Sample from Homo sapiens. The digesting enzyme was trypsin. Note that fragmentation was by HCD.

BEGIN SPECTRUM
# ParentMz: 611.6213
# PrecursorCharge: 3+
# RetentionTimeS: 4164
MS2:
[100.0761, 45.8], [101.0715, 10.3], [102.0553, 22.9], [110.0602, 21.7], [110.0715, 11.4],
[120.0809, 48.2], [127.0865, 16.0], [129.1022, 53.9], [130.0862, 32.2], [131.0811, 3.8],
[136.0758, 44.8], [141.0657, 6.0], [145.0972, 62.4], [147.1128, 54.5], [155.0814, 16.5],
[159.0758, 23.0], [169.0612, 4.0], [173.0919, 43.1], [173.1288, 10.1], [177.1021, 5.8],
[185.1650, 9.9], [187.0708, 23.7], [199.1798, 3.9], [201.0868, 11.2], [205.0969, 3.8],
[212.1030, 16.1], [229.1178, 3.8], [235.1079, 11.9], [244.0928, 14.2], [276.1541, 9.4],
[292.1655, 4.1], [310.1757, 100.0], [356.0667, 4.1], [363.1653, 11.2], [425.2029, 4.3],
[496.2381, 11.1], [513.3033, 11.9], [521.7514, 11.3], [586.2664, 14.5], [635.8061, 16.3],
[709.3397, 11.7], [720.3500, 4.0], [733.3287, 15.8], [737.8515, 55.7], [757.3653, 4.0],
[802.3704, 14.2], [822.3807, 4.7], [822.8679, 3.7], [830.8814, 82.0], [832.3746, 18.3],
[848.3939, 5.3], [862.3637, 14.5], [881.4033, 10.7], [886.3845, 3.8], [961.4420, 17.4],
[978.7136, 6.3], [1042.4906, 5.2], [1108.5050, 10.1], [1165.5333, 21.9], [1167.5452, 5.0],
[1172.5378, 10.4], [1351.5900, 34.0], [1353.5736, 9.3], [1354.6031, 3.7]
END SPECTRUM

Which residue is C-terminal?
Lysine [K].

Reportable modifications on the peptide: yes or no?
No reportable modification.

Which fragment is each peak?
- y1 +K, 147.1128
- y2 +Y, 310.1757
- y3 +D, 425.2029
- y4 +A, 496.2381
- y8, 1042.4906
- y8²⁺, 521.7514
- y9²⁺ +E, 586.2664
- y10²⁺ +V, 635.8061
- y11²⁺ +F, 709.3397
- y12²⁺ +G, 737.8515
- y13²⁺ +E, 802.3704
- y14²⁺ +G, 830.8814
- y15²⁺ +T, 881.4033
- b2 +AT, 173.0919
- y1-H2O, 129.1022
- y1-NH3, 130.0862
- y2-H2O, 292.1655
- b2-H2O, 155.0814
- b3-H2O, 212.1030
- a2, 145.0972
- internal-TG-CO, 131.0811
- internal-TG-H2O, 141.0657
- internal-TG, 159.0758
- internal-GE-H2O, 169.0612
- internal-GF-CO, 177.1021
- internal-GE, 187.0708
- internal-EA, 201.0868
- internal-GF, 205.0969
- internal-VE, 229.1178
- internal-NE, 244.0928
- immonium E, 102.0553
- immonium F, 120.0809
- immonium Y, 136.0758

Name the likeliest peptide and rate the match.
ATGEGFVEFRNEADYK (99%)

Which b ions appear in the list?
b2.

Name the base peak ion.
Ion y2 is the peak at m/z 310.1757: the last 2 residues (YK), charge 1+.